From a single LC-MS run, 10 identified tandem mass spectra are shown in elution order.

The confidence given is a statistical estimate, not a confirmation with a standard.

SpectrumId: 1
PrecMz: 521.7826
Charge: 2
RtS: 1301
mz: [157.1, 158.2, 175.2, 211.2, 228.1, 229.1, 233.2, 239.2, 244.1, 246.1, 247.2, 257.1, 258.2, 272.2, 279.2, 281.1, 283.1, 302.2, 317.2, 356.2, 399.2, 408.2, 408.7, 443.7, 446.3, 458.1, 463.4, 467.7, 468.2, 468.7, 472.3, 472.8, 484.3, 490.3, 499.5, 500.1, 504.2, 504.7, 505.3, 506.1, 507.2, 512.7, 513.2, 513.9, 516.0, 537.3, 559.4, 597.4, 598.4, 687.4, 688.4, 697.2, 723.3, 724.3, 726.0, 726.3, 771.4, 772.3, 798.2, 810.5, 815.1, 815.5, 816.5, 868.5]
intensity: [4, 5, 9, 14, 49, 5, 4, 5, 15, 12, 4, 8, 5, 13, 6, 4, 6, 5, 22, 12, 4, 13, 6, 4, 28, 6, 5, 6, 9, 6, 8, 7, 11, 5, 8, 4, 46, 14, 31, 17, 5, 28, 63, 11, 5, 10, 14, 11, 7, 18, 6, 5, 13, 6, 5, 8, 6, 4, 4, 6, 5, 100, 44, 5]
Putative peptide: VQQQLEAAR
Confidence: 0.99
Other possibilities: none found
Explained intensity: 55%
Precursor neutral mass: 1041.551 Da
Labelled peaks: 815.5: y7; 513.2: precursor-H2O^2+; 228.1: b2; 816.5: y7 M+1; 446.3: y4; 317.2: y3; 687.4: y6; 211.2: b2-NH3; 559.4: y5; 408.2: y7^2+; 246.1: y2; 356.2: b3; 597.4: b5; 484.3: b4; 175.2: y1; 726.3: b6; 472.3: y8^2+; 688.4: y6 M+1; 868.5: b8; 158.2: y1-NH3; 157.1: y1-H2O

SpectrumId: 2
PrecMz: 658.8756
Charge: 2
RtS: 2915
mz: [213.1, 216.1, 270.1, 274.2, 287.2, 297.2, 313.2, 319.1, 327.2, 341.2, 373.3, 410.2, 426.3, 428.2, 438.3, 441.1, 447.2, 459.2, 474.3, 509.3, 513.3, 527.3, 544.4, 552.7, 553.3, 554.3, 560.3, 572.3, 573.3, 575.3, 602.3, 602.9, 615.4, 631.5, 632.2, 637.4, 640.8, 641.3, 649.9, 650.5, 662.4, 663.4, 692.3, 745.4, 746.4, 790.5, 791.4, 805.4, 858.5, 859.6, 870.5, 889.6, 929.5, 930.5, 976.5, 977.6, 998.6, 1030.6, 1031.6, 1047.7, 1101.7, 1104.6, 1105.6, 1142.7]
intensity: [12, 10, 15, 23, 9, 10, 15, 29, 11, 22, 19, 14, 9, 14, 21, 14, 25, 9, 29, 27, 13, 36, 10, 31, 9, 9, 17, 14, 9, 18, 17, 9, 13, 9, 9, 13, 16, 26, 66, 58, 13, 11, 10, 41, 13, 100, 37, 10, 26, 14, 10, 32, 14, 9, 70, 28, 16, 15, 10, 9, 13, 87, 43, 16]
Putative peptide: IVGASVQSTTVVR
Confidence: 0.99
Other possibilities: none found
Explained intensity: 60%
Precursor neutral mass: 1315.737 Da
Labelled peaks: 790.5: y7; 1104.6: y11; 976.5: y9; 649.9: precursor-H2O^2+; 1105.6: y11 M+1; 791.4: y7 M+1; 527.3: b6; 889.6: y8; 552.7: y11^2+; 474.3: y4; 977.6: y9 M+1; 509.3: b6-H2O; 274.2: y2; 341.2: b4; 373.3: y3; 575.3: y5; 602.3: y12^2+; 1142.7: b12; 1030.6: y10-NH3; 313.2: a4; 270.1: b3; 410.2: b5-H2O; 428.2: b5; 662.4: y6; 637.4: b7-H2O; 213.1: b2; 1031.6: y10-NH3 M+1; 1047.7: y10

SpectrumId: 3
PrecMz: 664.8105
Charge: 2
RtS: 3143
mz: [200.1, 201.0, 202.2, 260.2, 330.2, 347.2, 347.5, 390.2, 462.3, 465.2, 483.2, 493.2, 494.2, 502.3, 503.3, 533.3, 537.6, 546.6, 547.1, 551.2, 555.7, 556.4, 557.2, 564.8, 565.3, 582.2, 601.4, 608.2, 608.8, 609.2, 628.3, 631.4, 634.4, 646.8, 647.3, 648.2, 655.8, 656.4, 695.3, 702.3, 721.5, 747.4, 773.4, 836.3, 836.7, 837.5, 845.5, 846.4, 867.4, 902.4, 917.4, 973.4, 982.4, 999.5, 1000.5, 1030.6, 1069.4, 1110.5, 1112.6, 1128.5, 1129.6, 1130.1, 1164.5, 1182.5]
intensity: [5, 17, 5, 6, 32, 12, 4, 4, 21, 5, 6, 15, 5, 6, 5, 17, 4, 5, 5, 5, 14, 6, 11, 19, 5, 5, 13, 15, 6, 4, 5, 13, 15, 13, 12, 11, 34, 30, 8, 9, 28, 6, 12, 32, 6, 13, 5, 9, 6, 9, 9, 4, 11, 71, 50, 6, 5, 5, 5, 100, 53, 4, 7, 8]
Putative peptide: SIEYDSTADSIK
Confidence: 0.99
Other possibilities: none found
Explained intensity: 67%
Precursor neutral mass: 1327.606 Da
Labelled peaks: 1128.5: y10; 999.5: y9; 1129.6: y10 M+1; 1000.5: y9 M+1; 655.8: precursor-H2O^2+; 836.3: y8; 330.2: b3; 721.5: y7; 462.3: y4; 564.8: y10^2+; 533.3: y5; 201.0: b2; 608.2: b5; 634.4: y6; 493.2: b4; 347.2: y3; 982.4: b9; 695.3: b6; 1182.5: b11; 1164.5: b11-H2O; 867.4: b8; 260.2: y2; 1110.5: y10-H2O; 465.2: a4; 1069.4: b10; 494.2: b4 M+1

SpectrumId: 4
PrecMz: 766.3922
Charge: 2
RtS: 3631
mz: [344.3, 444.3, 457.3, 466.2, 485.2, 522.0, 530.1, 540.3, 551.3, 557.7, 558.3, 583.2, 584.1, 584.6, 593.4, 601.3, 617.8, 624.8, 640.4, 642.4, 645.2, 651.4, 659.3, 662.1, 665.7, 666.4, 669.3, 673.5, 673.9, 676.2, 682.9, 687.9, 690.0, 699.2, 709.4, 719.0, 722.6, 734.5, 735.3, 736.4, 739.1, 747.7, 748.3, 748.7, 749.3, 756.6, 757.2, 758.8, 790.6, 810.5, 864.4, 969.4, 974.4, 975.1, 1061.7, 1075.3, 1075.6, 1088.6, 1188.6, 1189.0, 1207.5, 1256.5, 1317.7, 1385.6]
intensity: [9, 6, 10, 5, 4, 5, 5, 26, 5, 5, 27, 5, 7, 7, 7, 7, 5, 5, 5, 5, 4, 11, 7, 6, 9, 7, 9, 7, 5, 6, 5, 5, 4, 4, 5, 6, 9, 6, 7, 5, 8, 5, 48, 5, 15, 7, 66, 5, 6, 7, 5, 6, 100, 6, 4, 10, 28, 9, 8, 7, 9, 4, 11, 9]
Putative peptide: TIELTPESSVEAQK
Confidence: 0.90
Other possibilities: none found
Explained intensity: 51%
Precursor neutral mass: 1530.770 Da
Labelled peaks: 974.4: y9; 757.2: precursor-H2O^2+; 748.3: y7; 1075.6: y10; 558.3: b5; 540.3: b5-H2O; 1317.7: y12; 457.3: b4; 344.3: b3; 1385.6: b13; 1188.6: y11

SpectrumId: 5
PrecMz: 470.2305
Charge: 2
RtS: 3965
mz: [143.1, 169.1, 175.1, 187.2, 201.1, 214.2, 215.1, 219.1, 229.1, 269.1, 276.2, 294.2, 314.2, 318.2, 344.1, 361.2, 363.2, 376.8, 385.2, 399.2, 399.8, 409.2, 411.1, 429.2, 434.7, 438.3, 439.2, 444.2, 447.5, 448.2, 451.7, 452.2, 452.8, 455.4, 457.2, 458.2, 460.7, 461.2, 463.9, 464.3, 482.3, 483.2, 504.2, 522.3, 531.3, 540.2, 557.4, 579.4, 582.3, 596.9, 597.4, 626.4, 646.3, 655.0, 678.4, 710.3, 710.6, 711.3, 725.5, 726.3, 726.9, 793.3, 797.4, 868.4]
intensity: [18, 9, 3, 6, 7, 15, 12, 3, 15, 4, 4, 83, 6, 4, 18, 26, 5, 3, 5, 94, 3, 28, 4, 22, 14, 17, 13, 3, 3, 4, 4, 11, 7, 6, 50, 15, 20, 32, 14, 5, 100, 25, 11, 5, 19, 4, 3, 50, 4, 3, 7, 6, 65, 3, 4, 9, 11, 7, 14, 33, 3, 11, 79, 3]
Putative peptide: AAAM[Oxidation]GLDFK
Confidence: 0.99
Other possibilities: none found
Explained intensity: 54%
Precursor neutral mass: 938.446 Da
Labelled peaks: 399.2: y7^2+; 294.2: y2; 797.4: y7; 646.3: b7; 579.4: y5; 726.3: y6; 461.2: precursor-H2O^2+; 409.2: y3; 361.2: b4; 531.3: b6; 143.1: b2; 214.2: b3; 434.7: y8^2+; 504.2: y4-H2O; 793.3: b8; 522.3: y4; 276.2: y2-H2O; 868.4: y8

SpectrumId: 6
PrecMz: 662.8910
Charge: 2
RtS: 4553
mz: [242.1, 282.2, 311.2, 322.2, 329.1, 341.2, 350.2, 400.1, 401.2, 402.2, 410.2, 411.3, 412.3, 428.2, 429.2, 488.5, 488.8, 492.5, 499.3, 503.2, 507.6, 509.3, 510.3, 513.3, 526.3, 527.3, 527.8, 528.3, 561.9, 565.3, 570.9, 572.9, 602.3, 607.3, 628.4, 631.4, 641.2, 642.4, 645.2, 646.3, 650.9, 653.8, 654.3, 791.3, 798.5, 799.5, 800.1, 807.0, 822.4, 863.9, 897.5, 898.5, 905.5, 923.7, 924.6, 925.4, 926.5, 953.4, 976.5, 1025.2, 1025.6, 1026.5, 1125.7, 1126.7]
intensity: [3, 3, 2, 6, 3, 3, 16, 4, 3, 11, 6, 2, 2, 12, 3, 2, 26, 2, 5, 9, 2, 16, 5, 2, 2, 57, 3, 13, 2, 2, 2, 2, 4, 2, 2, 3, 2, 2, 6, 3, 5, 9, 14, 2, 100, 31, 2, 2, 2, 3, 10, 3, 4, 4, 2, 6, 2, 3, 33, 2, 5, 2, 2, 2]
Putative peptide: VSIQVPVVTPASK
Confidence: 0.99
Other possibilities: none found
Explained intensity: 59%
Precursor neutral mass: 1323.767 Da
Labelled peaks: 798.5: y8; 527.3: b5; 799.5: y8 M+1; 509.3: b5-H2O; 428.2: b4; 402.2: y4; 897.5: y9; 653.8: precursor-H2O^2+; 503.2: y5; 410.2: b4-H2O; 499.3: a5; 1025.6: y10; 602.3: y6; 923.7: b9; 905.5: b9-H2O; 282.2: b3-H2O; 898.5: y9 M+1; 429.2: b4 M+1; 924.6: b9 M+1; 1026.5: y10 M+1; 607.3: b6-NH3; 513.3: y10^2+; 822.4: b8

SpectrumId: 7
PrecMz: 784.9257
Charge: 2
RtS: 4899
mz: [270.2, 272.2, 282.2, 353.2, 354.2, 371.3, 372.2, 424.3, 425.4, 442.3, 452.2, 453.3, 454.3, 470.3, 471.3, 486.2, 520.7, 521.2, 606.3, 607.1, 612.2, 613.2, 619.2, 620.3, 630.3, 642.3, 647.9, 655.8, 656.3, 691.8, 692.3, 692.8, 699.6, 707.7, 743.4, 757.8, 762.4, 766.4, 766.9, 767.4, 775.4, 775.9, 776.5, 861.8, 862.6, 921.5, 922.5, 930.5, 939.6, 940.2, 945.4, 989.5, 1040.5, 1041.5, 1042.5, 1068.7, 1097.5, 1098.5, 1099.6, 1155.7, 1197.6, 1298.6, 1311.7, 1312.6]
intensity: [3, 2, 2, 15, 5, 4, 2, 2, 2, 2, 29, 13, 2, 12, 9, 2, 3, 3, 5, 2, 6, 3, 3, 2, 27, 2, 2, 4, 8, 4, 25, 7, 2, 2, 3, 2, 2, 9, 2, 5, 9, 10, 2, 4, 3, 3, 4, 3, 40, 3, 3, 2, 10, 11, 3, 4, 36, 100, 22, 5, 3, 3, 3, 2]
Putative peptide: LDANSEPVIPALTTK
Confidence: 0.90
Other possibilities: none found
Explained intensity: 20%
Precursor neutral mass: 1567.837 Da
Labelled peaks: 939.6: y9; 630.3: y6 or b6; 470.3: y9^2+; 775.9: precursor-H2O^2+; 1155.7: y11; 1068.7: y10; 743.4: y7; 282.2: b3-H2O; 272.2: a3

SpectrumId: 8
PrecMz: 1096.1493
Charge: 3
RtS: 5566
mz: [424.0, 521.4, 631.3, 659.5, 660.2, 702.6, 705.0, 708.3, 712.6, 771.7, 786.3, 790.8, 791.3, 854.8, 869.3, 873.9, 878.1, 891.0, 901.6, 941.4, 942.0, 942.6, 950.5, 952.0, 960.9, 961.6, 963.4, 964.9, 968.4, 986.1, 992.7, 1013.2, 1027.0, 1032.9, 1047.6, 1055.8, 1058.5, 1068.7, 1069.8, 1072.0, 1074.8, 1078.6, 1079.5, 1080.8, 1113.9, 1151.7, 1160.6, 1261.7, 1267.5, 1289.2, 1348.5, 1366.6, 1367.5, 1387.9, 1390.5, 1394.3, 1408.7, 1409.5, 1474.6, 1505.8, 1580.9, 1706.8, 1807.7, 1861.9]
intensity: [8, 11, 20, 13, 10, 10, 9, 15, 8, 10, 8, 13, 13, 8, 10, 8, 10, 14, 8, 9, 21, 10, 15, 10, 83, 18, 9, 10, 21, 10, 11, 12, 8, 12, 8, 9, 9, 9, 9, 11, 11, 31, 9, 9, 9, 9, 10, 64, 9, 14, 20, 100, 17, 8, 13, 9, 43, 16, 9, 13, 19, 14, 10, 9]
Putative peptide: C[Carbamidomethyl]TGLFQTC[Carbamidomethyl]PSDVPSGVTAM[Oxidation]PQC[Carbamidomethyl]ALQDASGSK
Confidence: 0.90
Other possibilities: none found
Explained intensity: 53%
Precursor neutral mass: 3285.426 Da
Labelled peaks: 1366.6: b12; 960.9: y19^2+; 1261.7: y12; 1408.7: y13; 968.4: b8; 631.3: y12^2+; 1348.5: b12-H2O; 1580.9: y15; 1367.5: b12 M+1; 1409.5: y13 M+1; 950.5: b8-H2O; 1706.8: b16; 1289.2: b24-H2O^2+; 790.8: y15^2+; 1390.5: y13-H2O; 952.0: y19-H2O^2+; 1807.7: b17; 869.3: y17^2+; 705.0: y13^2+; 1267.5: b11; 1047.6: b9-H2O

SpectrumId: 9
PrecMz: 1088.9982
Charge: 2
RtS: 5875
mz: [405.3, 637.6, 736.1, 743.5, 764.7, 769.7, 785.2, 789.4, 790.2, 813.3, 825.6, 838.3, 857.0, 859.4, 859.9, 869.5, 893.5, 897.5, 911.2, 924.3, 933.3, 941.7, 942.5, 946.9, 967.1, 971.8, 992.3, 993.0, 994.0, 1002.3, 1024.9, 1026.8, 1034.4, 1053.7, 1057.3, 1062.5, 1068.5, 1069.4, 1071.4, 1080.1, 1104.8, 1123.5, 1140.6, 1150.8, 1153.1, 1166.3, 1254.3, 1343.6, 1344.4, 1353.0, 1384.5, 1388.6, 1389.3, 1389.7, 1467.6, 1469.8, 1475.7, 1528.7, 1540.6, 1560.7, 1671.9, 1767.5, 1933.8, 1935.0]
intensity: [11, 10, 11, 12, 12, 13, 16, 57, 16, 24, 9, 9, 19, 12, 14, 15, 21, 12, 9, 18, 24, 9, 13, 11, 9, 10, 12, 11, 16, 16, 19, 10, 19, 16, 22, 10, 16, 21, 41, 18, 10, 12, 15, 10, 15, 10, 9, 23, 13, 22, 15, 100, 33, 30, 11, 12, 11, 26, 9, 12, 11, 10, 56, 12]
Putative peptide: VYSDSPPGEHGFDPMGFIPK
Confidence: 0.90
Other possibilities: none found
Explained intensity: 30%
Precursor neutral mass: 2175.982 Da
Labelled peaks: 1388.6: b13; 789.4: y7; 1933.8: b18; 1528.7: y14; 813.3: y15^2+; 1069.4: b10; 857.0: y16^2+; 1080.1: precursor-H2O^2+; 743.5: b14^2+; 1467.6: b14-H2O

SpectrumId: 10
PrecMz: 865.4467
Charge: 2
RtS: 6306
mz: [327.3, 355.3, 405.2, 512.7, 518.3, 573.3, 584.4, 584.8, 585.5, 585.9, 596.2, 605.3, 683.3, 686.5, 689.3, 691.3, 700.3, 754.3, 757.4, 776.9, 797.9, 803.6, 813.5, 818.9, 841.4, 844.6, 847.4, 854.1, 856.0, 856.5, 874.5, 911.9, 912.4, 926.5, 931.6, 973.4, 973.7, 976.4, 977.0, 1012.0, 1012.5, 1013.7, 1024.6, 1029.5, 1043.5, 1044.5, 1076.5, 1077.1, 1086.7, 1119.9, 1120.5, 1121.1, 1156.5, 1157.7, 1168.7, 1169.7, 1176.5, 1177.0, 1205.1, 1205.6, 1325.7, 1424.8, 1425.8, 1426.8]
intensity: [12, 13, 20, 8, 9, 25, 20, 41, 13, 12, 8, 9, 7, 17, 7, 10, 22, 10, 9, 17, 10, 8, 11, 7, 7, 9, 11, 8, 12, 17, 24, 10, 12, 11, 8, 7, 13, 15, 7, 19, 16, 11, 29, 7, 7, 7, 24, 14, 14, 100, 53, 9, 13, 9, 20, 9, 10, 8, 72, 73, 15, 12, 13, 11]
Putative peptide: TQVDEALVDQLITER
Confidence: 0.90
Other possibilities: none found
Explained intensity: 12%
Precursor neutral mass: 1728.879 Da
Labelled peaks: 573.3: b5; 874.5: y7; 405.2: y3; 1325.7: b12; 1086.7: y9; 518.3: y4; 757.4: b7; 1157.7: y10

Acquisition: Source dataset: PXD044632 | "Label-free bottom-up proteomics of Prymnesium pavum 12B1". The biological material was derived from Prymnesium parvum. The sample: strain: 12B1; material: lyophilized cell pellet; extract: tryptic peptides (urea/SDS lysate). Cleavage enzyme: trypsin. Spectra were acquired by CID fragmentation; the instrument was Orbitrap Fusion. Low-resolution MS/MS; allow 0.5 m/z on fragment masses.